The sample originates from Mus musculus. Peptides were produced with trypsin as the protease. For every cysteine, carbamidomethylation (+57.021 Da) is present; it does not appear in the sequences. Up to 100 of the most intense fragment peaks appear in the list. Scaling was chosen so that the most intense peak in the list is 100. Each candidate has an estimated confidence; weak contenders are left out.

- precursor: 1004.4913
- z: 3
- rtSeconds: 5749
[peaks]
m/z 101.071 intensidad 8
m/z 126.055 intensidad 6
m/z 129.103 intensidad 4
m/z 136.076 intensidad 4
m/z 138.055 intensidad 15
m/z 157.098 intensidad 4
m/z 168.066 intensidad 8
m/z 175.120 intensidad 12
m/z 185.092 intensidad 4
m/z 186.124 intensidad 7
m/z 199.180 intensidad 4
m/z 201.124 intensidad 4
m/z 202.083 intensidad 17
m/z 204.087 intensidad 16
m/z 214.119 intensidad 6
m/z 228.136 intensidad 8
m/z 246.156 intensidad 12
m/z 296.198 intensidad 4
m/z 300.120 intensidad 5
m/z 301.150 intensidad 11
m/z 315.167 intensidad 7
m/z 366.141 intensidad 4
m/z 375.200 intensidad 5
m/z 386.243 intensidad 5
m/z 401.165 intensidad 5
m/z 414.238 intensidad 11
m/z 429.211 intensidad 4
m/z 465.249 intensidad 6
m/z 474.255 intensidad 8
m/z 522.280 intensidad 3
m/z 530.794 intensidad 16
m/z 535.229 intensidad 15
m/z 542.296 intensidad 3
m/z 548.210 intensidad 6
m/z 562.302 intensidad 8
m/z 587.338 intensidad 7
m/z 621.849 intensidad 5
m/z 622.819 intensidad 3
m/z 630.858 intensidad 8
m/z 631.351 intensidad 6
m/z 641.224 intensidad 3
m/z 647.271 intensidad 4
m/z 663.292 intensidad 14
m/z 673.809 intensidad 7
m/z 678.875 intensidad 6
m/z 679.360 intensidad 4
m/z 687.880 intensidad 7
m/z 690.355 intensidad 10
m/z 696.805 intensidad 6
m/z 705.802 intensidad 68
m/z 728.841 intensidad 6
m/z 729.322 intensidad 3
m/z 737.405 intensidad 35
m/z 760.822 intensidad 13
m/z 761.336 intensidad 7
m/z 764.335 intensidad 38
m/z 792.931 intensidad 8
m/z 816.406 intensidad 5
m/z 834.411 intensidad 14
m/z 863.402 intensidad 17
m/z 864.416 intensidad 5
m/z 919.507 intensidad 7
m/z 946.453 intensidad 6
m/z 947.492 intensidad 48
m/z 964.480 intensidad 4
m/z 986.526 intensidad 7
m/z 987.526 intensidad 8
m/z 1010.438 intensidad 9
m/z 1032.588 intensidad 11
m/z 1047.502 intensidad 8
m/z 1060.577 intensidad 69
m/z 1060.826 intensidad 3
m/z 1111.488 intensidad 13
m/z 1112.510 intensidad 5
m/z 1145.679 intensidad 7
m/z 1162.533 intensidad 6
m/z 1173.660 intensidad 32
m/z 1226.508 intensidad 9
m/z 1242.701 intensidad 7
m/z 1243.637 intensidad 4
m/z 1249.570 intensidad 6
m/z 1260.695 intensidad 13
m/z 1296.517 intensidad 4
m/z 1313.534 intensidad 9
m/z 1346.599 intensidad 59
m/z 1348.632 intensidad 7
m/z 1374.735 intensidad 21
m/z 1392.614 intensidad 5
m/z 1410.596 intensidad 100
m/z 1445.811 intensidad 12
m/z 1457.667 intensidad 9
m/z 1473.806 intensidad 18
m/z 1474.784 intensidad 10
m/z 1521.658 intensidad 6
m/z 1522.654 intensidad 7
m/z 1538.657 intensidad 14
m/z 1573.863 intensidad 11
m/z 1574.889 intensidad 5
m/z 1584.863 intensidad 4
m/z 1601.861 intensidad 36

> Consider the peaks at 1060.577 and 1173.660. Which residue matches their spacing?
For a gap of 113.083, the match is leucine or isoleucine (L/I), with residue mass 113.084.

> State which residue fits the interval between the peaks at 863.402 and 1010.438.
The gap amounts to 147.036; the matching residue is methionine (M) with oxidation at residue mass 147.035.

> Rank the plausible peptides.
YRIEQGSLILSNVQPSDTM(ox)VTQCEAR
Confidence: near certain, 99%

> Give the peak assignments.
y12 at 1410.60, b9 at 1060.58, y12(2+) at 705.80, y12-CH4SO at 1346.60, b8 at 947.49, y6 at 764.34, b14 at 1601.86, b13(2+) at 737.41, b10 at 1173.66, b12 at 1374.74, b13 at 1473.81, internal-SN at 202.08, y7 at 863.40, b9(2+) at 530.79, y4 at 535.23, y13 at 1538.66, y5 at 663.29, b7 at 834.41, y9 at 1111.49, y13-H2O(2+) at 760.82, b11 at 1260.70, a13 at 1445.81, y1 at 175.12, y2 at 246.16, internal-SNV at 301.15, a14 at 1573.86, a9 at 1032.59, b5 at 690.36, y10 at 1226.51, y11 at 1313.53, y8 at 1010.44, b8(2+) at 474.26, b4 at 562.30, b14-NH3(2+) at 792.93, imm(Q) at 101.07, internal-VQ at 228.14, b11(2+) at 630.86, b10(2+) at 587.34, internal-LSN at 315.17, b12(2+) at 687.88, internal-NV-CO at 186.12, b8-H2O(2+) at 465.25, b12-H2O(2+) at 678.88, y12-H2O(2+) at 696.81, internal-NV at 214.12, internal-PSD at 300.12, b11-H2O(2+) at 621.85, internal-PSDT at 401.17, y3 at 375.20, b7-H2O at 816.41, internal-SNVQ at 429.21, internal-PSDTM(ox)V at 647.27, b12-NH3(2+) at 679.36, internal-SL at 201.12, internal-PS at 185.09, imm(Y) at 136.08, internal-PS-CO at 157.10, y11-NH3 at 1296.52, b9-NH3(2+) at 522.28

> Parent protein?
Neural cell adhesion molecule L1 (L1, Q9QYQ7), residues 381 to 406; it is shared, with other genes numbering 1.

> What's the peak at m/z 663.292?
m/z 663.292 corresponds to y5, i.e. the last 5 residues (QCEAR), charge 1+.